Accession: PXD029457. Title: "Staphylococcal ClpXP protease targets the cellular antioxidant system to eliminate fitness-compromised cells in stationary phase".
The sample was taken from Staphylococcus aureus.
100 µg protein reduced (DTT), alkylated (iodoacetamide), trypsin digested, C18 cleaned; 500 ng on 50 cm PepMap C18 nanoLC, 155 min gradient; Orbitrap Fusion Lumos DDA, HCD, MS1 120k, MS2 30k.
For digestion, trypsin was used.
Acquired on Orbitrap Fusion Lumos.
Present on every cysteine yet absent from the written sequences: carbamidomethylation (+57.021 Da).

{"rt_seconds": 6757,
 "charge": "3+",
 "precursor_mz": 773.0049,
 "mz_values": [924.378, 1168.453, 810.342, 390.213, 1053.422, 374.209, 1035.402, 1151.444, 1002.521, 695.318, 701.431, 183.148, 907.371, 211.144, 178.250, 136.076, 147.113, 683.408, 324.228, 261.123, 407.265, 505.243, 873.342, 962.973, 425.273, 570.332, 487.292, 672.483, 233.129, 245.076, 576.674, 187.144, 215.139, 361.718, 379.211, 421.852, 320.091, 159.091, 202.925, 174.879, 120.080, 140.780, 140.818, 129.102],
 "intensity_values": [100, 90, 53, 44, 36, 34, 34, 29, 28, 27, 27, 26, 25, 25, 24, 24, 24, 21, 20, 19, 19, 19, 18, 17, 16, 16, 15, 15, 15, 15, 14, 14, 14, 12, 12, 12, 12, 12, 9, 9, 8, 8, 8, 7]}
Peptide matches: {"YPIITIEDGM[Oxidation]DENDW[Trp->Kynurenin]DGWK": "90%"}
PTMs: oxidation on M10 and oxidation to kynurenine on W15
Mass error: +1.6 ppm
Matched intensity: 82%
Residues the ladder does not order: Y1-P2, T5-I6, E7-G9, G17-W18
Ion assignments: {"129.102": "y1-H2O", "136.076": "Y immonium", "147.113": "y1", "159.091": "W immonium", "183.148": "internal-PI-CO", "187.144": "internal-IT-CO", "211.144": "internal-PI", "215.139": "internal-IT", "233.129": "a2", "245.076": "internal-ED", "261.123": "b2", "320.091": "internal-DGM[Oxidation]", "324.228": "internal-PII", "374.209": "b3", "390.213": "y3", "425.273": "internal-PIIT", "487.292": "b4", "505.243": "y4", "570.332": "b5-H2O", "683.408": "b6-H2O", "695.318": "y5", "701.431": "b6", "810.342": "y6", "907.371": "y7-NH3", "924.378": "y7", "1002.521": "b9", "1035.402": "y8-H2O", "1053.422": "y8", "1151.444": "y9-NH3", "1168.453": "y9"}